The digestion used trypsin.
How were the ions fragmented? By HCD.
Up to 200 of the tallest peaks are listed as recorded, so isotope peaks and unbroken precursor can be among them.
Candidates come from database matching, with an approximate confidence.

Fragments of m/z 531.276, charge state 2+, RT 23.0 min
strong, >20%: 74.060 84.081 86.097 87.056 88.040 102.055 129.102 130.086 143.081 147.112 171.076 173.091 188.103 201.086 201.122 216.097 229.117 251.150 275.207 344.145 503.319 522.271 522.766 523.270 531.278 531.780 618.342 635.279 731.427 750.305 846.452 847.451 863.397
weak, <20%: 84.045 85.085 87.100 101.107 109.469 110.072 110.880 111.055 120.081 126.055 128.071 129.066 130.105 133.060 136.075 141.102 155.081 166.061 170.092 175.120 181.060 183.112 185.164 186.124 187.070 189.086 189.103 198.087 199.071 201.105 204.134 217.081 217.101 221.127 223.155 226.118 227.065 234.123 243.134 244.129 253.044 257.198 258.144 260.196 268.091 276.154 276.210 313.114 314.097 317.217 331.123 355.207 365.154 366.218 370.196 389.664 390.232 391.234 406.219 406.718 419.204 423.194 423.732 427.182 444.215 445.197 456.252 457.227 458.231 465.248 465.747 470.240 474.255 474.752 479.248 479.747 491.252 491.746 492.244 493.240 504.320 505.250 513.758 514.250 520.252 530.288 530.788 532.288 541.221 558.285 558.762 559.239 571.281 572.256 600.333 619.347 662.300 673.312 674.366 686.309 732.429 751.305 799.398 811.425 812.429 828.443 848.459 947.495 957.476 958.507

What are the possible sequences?
#1 NTDLDLDKK | 99%

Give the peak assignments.
ion	m/z
T immonium	74.060
K-17 immonium	84.081
K-17 immonium M+1	85.085
L/I immonium	86.097
a1	87.056
L/I immonium M+1	87.100
D immonium	88.040
K immonium	101.107
y1-18	129.102
y1-17	130.086
y1-18 M+1	130.105
y1	147.112
a2	188.103
TD-28 internal	189.086
b2-18	198.087
b2-17	199.071
DL-28 internal	201.122
b2	216.097
TD internal	217.081
b2 M+1	217.101
DL internal	229.117
DK internal	244.129
y2-18	257.198
y2	275.207
y2 M+1	276.210
b3-18	313.114
b3-17	314.097
b3	331.123
DLD internal	344.145
y6^2	366.218
y3	390.232
y3 M+1	391.234
y7^2	423.732
b4-17	427.182
DLDL internal	457.227
DLDL internal M+1	458.231
y8-18^2	465.248
y8-18^2 M+1	465.747
y8^2	474.255
y8^2 M+1	474.752
y4	503.319
y4 M+1	504.320
precursor-18^2	522.271
precursor-17^2	522.766
precursor-17^2 M+1	523.270
precursor^2	531.278
precursor^2 M+1	531.780
b5-18	541.221
b5	559.239
y5-18	600.333
y5	618.342
y5 M+1	619.347
y6	731.427
y6 M+1	732.429
y7-18	828.443
y7	846.452
y7 M+1	847.451
y7 M+2	848.459
y8	947.495